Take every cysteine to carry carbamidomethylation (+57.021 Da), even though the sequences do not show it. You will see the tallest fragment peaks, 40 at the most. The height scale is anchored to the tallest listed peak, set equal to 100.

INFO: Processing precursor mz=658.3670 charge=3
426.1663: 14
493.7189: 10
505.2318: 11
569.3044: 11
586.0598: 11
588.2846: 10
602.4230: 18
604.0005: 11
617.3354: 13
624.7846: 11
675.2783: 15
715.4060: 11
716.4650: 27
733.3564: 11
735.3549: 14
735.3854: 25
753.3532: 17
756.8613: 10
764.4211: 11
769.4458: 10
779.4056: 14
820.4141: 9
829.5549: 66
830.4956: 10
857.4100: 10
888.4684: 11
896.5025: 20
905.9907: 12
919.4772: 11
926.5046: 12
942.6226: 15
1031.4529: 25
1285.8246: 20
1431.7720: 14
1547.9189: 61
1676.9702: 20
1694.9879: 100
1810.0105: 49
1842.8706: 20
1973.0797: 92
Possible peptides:
1) YDFFDKNTILNTIIKK (99%)
Modified residues: none; Chemical formula: C93H145N21O26; Backbone bonds with an ion: 8 of 15; Protein match: Thioredoxin family protein (D1632_08000, A0A3M7LBY7); Neutral mass: 1972.079 Da; Stretches of unproven order: F4-D5, K6-T8, T12-K16
Peaks accounted for:
426.1663: 14 = b3
493.7189: 10 = n/a
505.2318: 11 = n/a
569.3044: 11 = n/a
586.0598: 11 = n/a
588.2846: 10 = n/a
602.4230: 18 = y5
604.0005: 11 = n/a
617.3354: 13 = n/a
624.7846: 11 = n/a
675.2783: 15 = n/a
715.4060: 11 = n/a
716.4650: 27 = y6
733.3564: 11 = n/a
735.3549: 14 = n/a
735.3854: 25 = n/a
753.3532: 17 = n/a
756.8613: 10 = n/a
764.4211: 11 = n/a
769.4458: 10 = n/a
779.4056: 14 = n/a
820.4141: 9 = n/a
829.5549: 66 = y7
830.4956: 10 = n/a
857.4100: 10 = n/a
888.4684: 11 = n/a
896.5025: 20 = y15-H2O 2+
905.9907: 12 = n/a
919.4772: 11 = n/a
926.5046: 12 = n/a
942.6226: 15 = y8
1031.4529: 25 = b8
1285.8246: 20 = y11
1431.7720: 14 = n/a
1547.9189: 61 = y13
1676.9702: 20 = y14-H2O
1694.9879: 100 = y14
1810.0105: 49 = y15
1842.8706: 20 = n/a
1973.0797: 92 = precursor

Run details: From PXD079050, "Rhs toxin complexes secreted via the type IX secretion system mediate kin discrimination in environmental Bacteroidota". The sample under study is from Chryseobacterium nematophagum. Sample conditions: material: culture supernatant (secreted proteins); time: overnight culture; extract: TCA precipitation. The digest was prepared with trypsin. Analysis was carried out on timsTOF HT.